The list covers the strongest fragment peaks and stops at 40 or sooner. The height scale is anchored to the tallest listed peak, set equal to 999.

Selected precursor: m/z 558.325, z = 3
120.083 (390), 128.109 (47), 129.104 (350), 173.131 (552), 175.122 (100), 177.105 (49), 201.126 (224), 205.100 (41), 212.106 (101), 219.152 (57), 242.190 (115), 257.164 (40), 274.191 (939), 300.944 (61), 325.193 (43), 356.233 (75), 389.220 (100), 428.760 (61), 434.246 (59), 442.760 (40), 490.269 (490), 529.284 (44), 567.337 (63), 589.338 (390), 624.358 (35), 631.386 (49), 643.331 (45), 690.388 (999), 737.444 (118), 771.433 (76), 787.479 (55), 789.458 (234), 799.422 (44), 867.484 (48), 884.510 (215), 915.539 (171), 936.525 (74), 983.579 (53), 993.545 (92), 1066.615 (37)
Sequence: LKNPNLGFVTVTDVR
Confidence: almost certain
Also possible: none close
Modified residues: none | Elemental formula: C75H125N21O22 | Calculated monoisotopic mass: 1671.9308 Da | Explained intensity: 84% | Protein's organism: Brochothrix thermosphacta | Measured neutral mass: 1671.953 Da | Stretches of unproven order: L1-K2, P4-N5
Matched peaks:
| m/z | ion |
|---|---|
| 175.122 | y1+ |
| 274.191 | y2+ |
| 389.220 | y3+ |
| 490.269 | y4+ |
| 589.338 | y5+ |
| 690.388 | y6+ |
| 789.458 | y7+ |
| 936.525 | y8+ |
| 993.545 | y9+ |
| 242.190 | b2+ |
| 356.233 | b3+ |
| 567.337 | b5+ |
| 737.444 | b7+ |
| 884.510 | b8+ |
| 442.760 | b8++ |
| 983.579 | b9+ |
| 257.164 | y2-NH3+ |
| 867.484 | b8-NH3+ |
| 434.246 | b8-NH3++ |
| 1066.615 | b10-H2O+ |
| 173.131 | internal-VT-CO |
| 177.105 | internal-GF-CO |
| 201.126 | internal-VT |
| 205.100 | internal-GF |
| 212.106 | internal-NP |
| 325.193 | internal-PNL |
| 529.284 | internal-PNLGF |
| 120.083 | imm F |

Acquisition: The sample: material: bacterial cells; medium: meat simulation medium; time: exponential growth phase. Cleavage enzyme: trypsin. Setup: Q Exactive HF-X, HCD.